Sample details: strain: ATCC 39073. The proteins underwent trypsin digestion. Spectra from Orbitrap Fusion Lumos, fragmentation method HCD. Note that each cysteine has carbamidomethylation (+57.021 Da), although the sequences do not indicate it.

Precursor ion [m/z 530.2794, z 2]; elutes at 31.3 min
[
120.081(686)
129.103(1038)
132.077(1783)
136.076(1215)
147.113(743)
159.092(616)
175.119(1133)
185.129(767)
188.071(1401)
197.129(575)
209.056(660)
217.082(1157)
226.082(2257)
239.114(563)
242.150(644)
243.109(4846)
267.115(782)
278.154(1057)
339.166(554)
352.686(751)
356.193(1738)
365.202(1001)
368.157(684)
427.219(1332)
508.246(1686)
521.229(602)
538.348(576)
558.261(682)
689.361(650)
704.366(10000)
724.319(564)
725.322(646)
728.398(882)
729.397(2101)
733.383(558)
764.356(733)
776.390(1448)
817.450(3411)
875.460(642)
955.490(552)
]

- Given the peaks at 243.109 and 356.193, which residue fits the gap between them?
  Taking the difference yields 113.084, in agreement with leucine or isoleucine (L/I), residue mass 113.084.

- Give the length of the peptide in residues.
  A total of 9 residues.

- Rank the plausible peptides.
  NQLPVTEMK, 0.99

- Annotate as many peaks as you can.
  129.103: y1-H2O+
147.113: y1+
197.129: int. PV
226.082: b2-NH3+
242.150: int. QL
243.109: b2+
278.154: y2+
339.166: b3-NH3+
352.686: y6++
356.193: b3+
427.219: int. PVTE
508.246: y4+
558.261: int. PVTEM
704.366: y6+
817.450: y7+

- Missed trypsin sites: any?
  Count: 0.